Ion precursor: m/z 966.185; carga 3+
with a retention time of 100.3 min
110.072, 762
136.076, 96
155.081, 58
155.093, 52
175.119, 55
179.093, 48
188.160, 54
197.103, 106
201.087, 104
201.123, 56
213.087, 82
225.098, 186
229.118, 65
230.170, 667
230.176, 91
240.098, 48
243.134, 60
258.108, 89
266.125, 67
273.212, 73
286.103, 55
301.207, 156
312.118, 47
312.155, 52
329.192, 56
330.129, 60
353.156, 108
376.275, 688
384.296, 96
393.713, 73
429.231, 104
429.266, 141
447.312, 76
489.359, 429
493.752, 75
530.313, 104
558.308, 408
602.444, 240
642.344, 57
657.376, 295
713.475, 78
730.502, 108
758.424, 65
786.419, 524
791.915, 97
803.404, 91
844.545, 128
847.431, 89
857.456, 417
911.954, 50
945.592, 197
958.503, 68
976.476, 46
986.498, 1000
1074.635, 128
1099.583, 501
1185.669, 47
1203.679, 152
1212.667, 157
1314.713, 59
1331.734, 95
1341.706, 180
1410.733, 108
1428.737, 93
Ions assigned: imm H = 110.072; int SH-28 = 197.103; int EA = 201.087; int EV-28 = 201.123; int SH = 225.098; int EV = 229.118; intact tag = 230.170; int QE-18 = 240.098; int EL = 243.134; int QE = 258.108; int HQ = 266.125; a1 = 273.212; b1 = 301.207; int EAE-18 = 312.118; int EAE = 330.129; int SHQ = 353.156; y1 = 376.275; b2 = 429.266; y2 = 489.359; a3 = 530.313; b3 = 558.308; y3 = 602.444; b4 = 657.376; y4-17 = 713.475; y4 = 730.502; a5 = 758.424; b5 = 786.419; y5 = 844.545; b13^2+ = 847.431; b6 = 857.456; b14^2+ = 911.954; y6 = 945.592; a7 = 958.503; b15^2+ = 976.476; b7 = 986.498; y7 = 1074.635; b8 = 1099.583; y8-18 = 1185.669; y8 = 1203.679; b9 = 1212.667; y9-17 = 1314.713; y9 = 1331.734; b10 = 1341.706; b11-18 = 1410.733; b11 = 1428.737
Top hit: [+229.1629]-AQEVEAELLESHQEETNQLLK[+229.1629] (high)
Modified residues: a TMT 6/10/11-plex tag on the N-terminus and a TMT 6/10/11-plex tag on K21 | Elemental formula: C119[13C]8H208N30[15N]2O44 | Calculated monoisotopic mass: 2895.5231 Da | Share of listed intensity explained: 87% | Cleavages seen: 20 of 20 | Source protein: Golgin subfamily A member 4 (GOLGA4, Q13439) | Position in protein: 2023-2043 | Observed mass: 2895.533 Da

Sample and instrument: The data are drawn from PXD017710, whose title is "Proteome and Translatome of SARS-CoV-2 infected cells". Sample from Homo sapiens. Conditions of this sample: run type: fraction series; material: cells; fraction: 1. Digestion of the proteins employed trypsin. Instrument: Q Exactive HF, HCD.